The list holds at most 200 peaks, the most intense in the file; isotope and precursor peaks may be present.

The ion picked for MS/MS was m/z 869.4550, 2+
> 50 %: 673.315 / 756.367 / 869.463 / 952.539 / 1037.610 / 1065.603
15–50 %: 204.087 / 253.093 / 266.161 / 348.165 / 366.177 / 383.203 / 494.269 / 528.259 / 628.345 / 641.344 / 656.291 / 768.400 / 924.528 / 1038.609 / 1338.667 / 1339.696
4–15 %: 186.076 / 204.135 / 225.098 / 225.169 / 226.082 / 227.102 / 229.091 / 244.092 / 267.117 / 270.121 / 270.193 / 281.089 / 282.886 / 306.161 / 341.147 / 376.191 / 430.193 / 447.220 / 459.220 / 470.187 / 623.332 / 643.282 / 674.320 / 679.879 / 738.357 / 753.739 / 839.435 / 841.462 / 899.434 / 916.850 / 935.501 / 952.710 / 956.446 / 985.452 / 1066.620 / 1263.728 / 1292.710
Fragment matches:
mz,ion
869.463,prec++
1037.610,a10
1065.603,b10
673.315,y6
768.400,b7
1038.609,a10 iso1
656.291,y6-NH3
341.147,int(PEN)
204.135,y2
447.220,y4
674.320,y6 iso1
470.187,int(PENE)
839.435,b8
270.193,b2
935.501,b9-NH3
430.193,y4-NH3
Best candidate: RLPQASDAILPENEGK
Posterior probability: 0.90
PTMs: none | Formula: C74H124N22O26 | Theoretical neutral mass: 1736.9057 Da | Precursor mass error: -5.9 ppm | Explained intensity: 41% | From protein: Mitochondrial carrier protein (LMXM_34_1460, E9B625)

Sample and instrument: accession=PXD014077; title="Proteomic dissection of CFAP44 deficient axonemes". Species: Leishmania mexicana MHOM/GT/2001/U1103. Proteolysis was carried out with trypsin. For these measurements the instrument was Q Exactive and fragmentation was done by HCD.